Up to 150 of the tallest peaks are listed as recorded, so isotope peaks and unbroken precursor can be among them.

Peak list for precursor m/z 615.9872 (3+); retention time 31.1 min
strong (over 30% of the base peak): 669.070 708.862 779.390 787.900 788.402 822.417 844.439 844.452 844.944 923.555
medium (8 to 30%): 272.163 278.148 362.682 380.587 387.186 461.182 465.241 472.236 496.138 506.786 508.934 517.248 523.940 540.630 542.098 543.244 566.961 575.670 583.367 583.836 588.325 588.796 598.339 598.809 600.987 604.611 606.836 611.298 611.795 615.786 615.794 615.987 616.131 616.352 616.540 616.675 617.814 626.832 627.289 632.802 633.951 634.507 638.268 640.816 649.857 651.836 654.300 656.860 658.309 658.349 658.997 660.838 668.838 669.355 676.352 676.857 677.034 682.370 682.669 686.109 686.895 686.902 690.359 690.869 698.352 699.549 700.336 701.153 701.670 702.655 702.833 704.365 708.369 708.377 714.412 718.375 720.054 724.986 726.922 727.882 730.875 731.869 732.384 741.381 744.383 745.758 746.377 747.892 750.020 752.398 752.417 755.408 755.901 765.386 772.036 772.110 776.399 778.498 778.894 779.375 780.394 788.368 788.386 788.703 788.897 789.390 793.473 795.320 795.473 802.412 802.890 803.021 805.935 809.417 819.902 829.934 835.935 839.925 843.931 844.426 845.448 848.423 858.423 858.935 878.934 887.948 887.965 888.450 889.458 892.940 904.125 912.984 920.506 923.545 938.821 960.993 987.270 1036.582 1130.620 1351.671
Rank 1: ASLDM[Oxidation]FNQKTKASLYL (99%)
Mods: oxidation on M5
Elemental formula: C82H132N20O26S
Theoretical neutral mass: 1844.9342 Da
Intensity explained: 20%
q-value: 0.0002
From protein: Hydroxymethylglutaryl-CoA synthase, mitochondrial (Hmgcs2, P54869)
Location: 359-374
Organism: Mus musculus
Precursor neutral mass: 1844.940 Da
Order taken from the database: F6-N7, T10-K11, S13-L14, Y15-L16
Ions assigned: 788.402: y(13)++ isotope, 787.900: y(13)++, 779.390: y(13)-NH3++, 923.555: y(8), 844.439: y(14)++, 755.901: y(13)-CH4SO++, 788.897: y(13)++ 2nd isotope, 776.399: b(14)++, 887.965: y(15)++, 656.860: y(11)++, 795.473: y(7), 387.186: b(4), 615.987: p+++, 778.894: y(13)-H2O++, 878.934: y(15)-H2O++, 640.816: b(11)++, 835.935: y(14)-NH3++, 1351.671: b(12), 517.248: b(9)-H2O++, 272.163: b(3), 795.320: b(7)

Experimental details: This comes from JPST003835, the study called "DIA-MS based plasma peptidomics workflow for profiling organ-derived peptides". This sample is of Mus musculus origin. The workflow contained no protease digestion step. Spectrometer: timsTOF HT.